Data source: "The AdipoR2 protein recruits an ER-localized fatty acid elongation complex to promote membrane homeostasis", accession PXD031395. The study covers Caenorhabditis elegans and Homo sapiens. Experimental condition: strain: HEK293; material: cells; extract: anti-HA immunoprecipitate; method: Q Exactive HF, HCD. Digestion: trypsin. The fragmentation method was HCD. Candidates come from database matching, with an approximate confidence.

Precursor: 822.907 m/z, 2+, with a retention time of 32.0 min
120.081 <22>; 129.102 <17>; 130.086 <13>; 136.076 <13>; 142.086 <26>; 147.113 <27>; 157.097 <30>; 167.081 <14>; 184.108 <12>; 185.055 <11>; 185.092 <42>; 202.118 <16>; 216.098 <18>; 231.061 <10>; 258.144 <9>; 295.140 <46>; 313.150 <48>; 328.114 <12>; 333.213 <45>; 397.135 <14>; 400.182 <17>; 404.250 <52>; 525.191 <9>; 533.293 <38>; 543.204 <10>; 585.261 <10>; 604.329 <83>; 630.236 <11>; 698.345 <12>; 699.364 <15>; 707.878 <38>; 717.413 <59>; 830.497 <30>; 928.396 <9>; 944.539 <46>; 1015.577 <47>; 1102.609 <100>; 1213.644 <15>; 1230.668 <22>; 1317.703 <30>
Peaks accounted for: y1+ +K = 147.113 | y2+ +K(cm) = 333.213 | y3+ +A = 404.250 | y4+ +E = 533.293 | y5+ +A = 604.329 | y6+ +L = 717.413 | y7+ +L = 830.497 | y8+ +N = 944.539 | y9+ +A = 1015.577 | y10+ +S = 1102.609 | y11+ +Q = 1230.668 | y12+ +S = 1317.703 | y13++ +P = 707.878 | b2+ +DD = 231.061 | b3+ +P = 328.114 | b5+ +SQ = 543.204 | b6+ +S = 630.236 | b9+ +ANL = 928.396 | y1-H2O+ = 129.102 | y1-NH3+ = 130.086 | y11-NH3+ = 1213.644 | y13-NH3++ = 699.364 | b4-H2O+ = 397.135 | b5-H2O+ = 525.191 | PS-CO internal = 157.097 | PS-H2O internal = 167.081 | PS internal = 185.092 | SQ internal = 216.098 | AK(cm) internal = 258.144 | PSQ-H2O internal = 295.140 | PSQ internal = 313.150 | PSQS internal = 400.182 | PSQSAN internal = 585.261
Interpretation: DDPSQSANLLAEAK(cm)K [0.75]
Observed mass: 1643.799 Da